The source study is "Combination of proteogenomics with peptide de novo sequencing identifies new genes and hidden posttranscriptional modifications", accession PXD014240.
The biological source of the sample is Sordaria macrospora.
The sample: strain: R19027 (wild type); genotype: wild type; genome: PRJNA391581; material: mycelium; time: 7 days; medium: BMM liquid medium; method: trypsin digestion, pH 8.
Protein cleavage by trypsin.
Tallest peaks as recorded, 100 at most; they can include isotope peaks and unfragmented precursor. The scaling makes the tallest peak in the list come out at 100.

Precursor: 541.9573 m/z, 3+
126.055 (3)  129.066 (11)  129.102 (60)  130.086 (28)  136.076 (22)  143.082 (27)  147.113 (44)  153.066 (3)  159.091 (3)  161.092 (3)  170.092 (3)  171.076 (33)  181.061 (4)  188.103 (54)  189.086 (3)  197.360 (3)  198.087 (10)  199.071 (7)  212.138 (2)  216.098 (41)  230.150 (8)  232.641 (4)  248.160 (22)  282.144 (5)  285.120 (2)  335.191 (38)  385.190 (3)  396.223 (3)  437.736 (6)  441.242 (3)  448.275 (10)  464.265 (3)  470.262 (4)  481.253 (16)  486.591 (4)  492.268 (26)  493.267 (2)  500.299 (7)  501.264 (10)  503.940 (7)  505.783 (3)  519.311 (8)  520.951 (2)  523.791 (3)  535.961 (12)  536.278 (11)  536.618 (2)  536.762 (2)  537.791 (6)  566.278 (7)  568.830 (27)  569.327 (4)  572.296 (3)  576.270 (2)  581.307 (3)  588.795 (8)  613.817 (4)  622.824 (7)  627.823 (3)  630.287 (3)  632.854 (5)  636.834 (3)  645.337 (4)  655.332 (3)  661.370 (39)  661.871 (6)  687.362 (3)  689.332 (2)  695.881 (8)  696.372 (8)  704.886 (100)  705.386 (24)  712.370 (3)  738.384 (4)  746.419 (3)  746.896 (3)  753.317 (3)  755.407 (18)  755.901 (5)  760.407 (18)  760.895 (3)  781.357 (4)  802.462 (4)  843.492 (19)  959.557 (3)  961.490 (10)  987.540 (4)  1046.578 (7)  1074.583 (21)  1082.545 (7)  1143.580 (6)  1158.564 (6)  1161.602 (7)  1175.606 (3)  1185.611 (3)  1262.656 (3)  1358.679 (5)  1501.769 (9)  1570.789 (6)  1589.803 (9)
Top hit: NTSGQHRPNLAISTK (99%)
Mods: none
Elemental formula: C67H114N24O23
Monoisotopic mass: 1622.8489 Da
Protein match: non-specific serine/threonine protein kinase (SMACR_04024, A0A8S8ZSF2)
Assignments: y1-H2O at 129.102; y1-NH3 at 130.086; y1 at 147.113; internal TS-CO at 161.092; internal TS-H2O at 171.076; a2 at 188.103; internal TS at 189.086; b2-H2O at 198.087; b2-NH3 at 199.071; b2 at 216.098; y2-H2O at 230.150; y2 at 248.160; b3-H2O at 285.120; y3 at 335.191; internal PNLA at 396.223; y4 at 448.275; y13^3 at 470.262; y9^2 at 500.299; y14^3 at 503.940; y5 at 519.311; parent-NH3^3 at 536.278; y10^2 at 568.830; y10^2 iso1 at 569.327; b11^2 at 588.795; y11^2 at 632.854; b12^2 at 645.337; y12^2 at 661.370; y12^2 iso1 at 661.871; y13-H2O^2 at 695.881; y13-NH3^2 at 696.372; y13^2 at 704.886; y13^2 iso1 at 705.386; y14-NH3^2 at 746.896; y14^2 at 755.407; y8 at 843.492; b11-H2O at 1158.564; b13-H2O at 1358.679